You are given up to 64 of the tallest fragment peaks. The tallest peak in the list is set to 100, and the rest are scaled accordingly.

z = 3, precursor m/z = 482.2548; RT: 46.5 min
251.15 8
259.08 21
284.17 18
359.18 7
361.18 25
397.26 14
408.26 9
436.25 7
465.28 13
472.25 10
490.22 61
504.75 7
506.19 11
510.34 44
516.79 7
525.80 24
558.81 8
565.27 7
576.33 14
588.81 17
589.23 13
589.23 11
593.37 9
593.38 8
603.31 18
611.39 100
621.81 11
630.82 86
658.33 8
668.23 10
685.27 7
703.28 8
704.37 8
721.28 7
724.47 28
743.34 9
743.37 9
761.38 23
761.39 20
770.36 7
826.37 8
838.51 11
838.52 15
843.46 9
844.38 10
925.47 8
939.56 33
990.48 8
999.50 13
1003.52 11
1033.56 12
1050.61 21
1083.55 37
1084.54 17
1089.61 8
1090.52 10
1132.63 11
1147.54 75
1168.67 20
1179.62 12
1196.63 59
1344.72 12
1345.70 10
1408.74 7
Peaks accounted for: 284.17 y2, 397.26 y3, 510.34 y4, 611.39 y5, 724.47 y6, 838.51 y7, 939.56 y8, 1168.67 y10, 506.19 b4, 721.28 b6, 593.38 y5-H2O, 1050.61 y9-NH3, 525.80 y9-NH3(2+), 576.33 y10-NH3(2+), 259.08 b2-H2O, 589.23 b5-H2O, 465.28 int(TLLH)
Leading candidate: EM[+15.9949]TQTNLTLLHK [confident]
Modifications: oxidation on M2
Molecular formula: C61H105N17O21S
Precursor error: +2.4 ppm
Cleavages seen: 8 of 11
Residues the ladder does not order: E1-M2, T3-Q4, H11-K12

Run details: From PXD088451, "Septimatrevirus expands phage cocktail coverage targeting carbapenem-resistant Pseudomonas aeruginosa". The protein sample was treated with trypsin for digestion. Mass spectrometer: timsTOF HT.